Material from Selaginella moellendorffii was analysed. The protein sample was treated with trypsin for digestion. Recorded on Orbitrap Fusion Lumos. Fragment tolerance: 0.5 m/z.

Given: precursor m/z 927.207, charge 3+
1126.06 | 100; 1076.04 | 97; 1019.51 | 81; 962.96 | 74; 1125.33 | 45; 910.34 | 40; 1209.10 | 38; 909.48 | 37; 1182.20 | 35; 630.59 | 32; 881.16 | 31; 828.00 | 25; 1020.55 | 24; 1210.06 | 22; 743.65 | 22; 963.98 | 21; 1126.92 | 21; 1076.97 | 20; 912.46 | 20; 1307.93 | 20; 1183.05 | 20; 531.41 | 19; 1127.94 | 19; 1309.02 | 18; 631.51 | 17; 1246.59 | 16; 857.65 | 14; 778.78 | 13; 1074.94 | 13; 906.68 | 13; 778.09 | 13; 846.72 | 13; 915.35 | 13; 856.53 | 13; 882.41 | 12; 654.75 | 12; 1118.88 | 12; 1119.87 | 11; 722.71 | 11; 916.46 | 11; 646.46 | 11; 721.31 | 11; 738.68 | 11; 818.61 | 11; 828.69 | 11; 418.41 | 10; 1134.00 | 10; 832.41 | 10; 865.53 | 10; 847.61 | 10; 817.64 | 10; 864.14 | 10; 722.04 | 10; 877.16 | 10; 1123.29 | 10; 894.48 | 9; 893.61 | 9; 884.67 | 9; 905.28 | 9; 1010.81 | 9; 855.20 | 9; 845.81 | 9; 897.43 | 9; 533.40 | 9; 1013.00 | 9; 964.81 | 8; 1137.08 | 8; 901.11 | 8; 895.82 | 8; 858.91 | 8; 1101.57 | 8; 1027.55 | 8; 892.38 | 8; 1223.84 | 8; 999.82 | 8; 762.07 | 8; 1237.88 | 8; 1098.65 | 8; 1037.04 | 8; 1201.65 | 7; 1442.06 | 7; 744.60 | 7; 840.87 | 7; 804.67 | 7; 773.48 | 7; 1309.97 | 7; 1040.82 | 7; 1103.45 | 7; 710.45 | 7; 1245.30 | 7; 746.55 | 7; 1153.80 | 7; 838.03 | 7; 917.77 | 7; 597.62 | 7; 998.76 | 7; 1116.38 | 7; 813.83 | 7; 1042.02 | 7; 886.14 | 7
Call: VTGPEIGYVTTPIILVQAALLVLENR, probability 0.99
Modifications: none; Calculated mass: 2778.5895 Da; Intensity explained: 34%; Backbone bonds with an ion: 12 of 25; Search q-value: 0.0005; Neutral mass: 2778.599 Da; Order not shown by the fragments: V1-I6, G7-Y8, V9-T11, P12-I14, V16-Q17, N25-R26
Ion assignments:
418.41 → y3
531.41 → y4
597.62 → b6
630.59 → y5
631.51 → y5 isotope
743.65 → y6
744.60 → y6 isotope
778.09 → b15^2
817.64 → b8
856.53 → y7
962.96 → b19^2
998.76 → y9
999.82 → b10-18
1019.51 → b20^2
1076.04 → b21^2
1116.38 → b22-18^2
1118.88 → b11
1125.33 → b22^2
1182.20 → b23^2
1246.59 → b24^2
1442.06 → b14